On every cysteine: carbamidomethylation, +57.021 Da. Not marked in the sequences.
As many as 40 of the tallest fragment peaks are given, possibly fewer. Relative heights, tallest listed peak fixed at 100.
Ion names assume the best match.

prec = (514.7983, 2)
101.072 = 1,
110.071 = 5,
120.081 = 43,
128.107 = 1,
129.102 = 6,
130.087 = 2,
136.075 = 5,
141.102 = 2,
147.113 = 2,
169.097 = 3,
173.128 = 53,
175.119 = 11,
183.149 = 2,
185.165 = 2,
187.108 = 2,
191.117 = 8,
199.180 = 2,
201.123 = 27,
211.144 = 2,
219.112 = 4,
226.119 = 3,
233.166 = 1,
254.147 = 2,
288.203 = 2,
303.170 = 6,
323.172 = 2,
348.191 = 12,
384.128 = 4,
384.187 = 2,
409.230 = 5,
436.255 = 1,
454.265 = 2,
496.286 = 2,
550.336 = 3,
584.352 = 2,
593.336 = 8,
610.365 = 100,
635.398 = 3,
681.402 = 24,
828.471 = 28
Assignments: y1 at 175.12, y2 at 288.20, y5 at 610.37, y6 at 681.40, y7 at 828.47, b2 at 201.12, b3 at 348.19, y4-NH3 at 496.29, y5-NH3 at 593.34, a2 at 173.13, int AP-CO at 141.10, int AP at 169.10, int FA-CO at 191.12, int FA at 219.11, int PQ at 226.12, int PPQ at 323.17, int PPQL at 436.26, imm(Q) at 101.07, imm(F) at 120.08
Interpretation: SIFAPPQLR, near certain
Elemental formula: C48H77N13O12 | Calculated mass: 1027.5815 Da | Share of listed intensity explained: 85% | Bonds covered: 5 of 8 | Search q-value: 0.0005 | Residues the ladder does not order: S1-I2, P5-Q7

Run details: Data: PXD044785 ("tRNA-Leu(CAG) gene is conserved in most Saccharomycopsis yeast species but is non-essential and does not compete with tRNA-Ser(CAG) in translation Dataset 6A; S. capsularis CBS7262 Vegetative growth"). The sample was obtained from Saccharomycopsis capsularis. The sample: strain: CBS7262; material: cells; time: vegetative growth, 3 days; medium: YPD agar. Digested with trypsin. Instrument for these spectra: Q Exactive. These are deconvoluted peaks, so an ion of higher charge, the precursor included, can appear at its 1+ m/z.